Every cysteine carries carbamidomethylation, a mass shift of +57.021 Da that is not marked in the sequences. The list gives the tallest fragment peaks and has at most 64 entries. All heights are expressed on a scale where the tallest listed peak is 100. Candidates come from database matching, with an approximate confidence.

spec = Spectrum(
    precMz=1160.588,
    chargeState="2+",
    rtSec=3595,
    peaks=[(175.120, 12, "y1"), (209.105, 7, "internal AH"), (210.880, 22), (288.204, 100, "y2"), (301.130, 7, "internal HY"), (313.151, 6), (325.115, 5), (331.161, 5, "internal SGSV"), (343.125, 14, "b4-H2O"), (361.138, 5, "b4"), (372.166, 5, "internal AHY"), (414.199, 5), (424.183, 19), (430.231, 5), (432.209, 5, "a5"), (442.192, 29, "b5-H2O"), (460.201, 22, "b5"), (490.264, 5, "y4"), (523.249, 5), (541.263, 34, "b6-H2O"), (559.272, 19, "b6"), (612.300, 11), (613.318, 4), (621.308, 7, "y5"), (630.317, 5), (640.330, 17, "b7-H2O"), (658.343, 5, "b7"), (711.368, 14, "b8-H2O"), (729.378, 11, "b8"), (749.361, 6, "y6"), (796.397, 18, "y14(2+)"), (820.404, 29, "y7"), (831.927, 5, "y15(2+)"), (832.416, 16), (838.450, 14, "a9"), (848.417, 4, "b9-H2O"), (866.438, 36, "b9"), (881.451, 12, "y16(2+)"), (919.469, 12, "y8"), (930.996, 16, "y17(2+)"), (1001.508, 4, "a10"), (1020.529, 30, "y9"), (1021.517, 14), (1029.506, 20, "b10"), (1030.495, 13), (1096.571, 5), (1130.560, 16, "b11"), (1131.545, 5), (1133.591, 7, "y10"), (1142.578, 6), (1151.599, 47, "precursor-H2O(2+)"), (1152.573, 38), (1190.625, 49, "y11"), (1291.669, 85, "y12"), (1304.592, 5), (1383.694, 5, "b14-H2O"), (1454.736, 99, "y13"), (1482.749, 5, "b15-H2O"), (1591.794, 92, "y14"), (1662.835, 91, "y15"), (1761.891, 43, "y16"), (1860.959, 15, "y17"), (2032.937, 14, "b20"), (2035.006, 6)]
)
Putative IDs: {"ESGSVVVAHYTGLTVAQMSDLR": 0.99}
Monoisotopic mass: 2319.1529 Da
Matched intensity: 85%
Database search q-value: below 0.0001
Source protein: Large ribosomal subunit protein uL10 (rplJ, P41107)
Position in protein: 19-40
Taxon: Brucella abortus
Order not shown by the fragments: E1-S4, S19-D20

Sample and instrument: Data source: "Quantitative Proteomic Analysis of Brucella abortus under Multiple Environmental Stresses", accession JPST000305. Taxon: Brucella abortus. Experimental condition: strain: 104-M; material: cells. Digestion of the proteins employed trypsin. For these measurements the instrument was Q Exactive.